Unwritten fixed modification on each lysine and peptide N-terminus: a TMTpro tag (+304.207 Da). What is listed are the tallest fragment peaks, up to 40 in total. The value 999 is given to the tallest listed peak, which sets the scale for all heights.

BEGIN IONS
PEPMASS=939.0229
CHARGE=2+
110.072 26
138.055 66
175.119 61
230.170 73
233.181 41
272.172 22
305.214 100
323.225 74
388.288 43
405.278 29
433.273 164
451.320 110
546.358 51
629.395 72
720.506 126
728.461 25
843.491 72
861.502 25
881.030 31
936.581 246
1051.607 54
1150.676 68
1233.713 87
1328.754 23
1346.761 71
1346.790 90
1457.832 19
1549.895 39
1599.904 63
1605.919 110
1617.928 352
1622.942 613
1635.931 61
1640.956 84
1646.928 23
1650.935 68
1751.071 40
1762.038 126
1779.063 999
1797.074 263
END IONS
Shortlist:
1. QIT(+79.97)VDSEIRK 0.99
Molecular formula: C66[13C]14H140N17[15N]4O27P; Theoretical neutral mass: 1876.0316 Da; Intensity explained: 28%; Bond coverage: 7 of 9; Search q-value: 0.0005; Species: Homo sapiens
Explained peaks: 305.214 (tag ion) | 405.278 (a_1) | 433.273 (b_1) | 451.320 (y_1) | 546.358 (b_2) | 629.395 (b_3-H3PO4) | 720.506 (y_3) | 728.461 (b_4-H3PO4) | 843.491 (b_5-H3PO4) | 936.581 (y_5) | 1051.607 (y_6) | 1150.676 (y_7) | 1233.713 (y_8-H3PO4) | 1328.754 (b_9-H3PO4) | 1346.790 (y_9-H3PO4)

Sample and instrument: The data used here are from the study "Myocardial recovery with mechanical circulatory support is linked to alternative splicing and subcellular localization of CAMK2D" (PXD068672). Sample origin: Homo sapiens. Experimental condition: material: left ventricular myocardium. The peptides result from digestion with trypsin. Acquisition instrument: Q Exactive HF-X. Note that fragments of known charge are reported as if singly charged.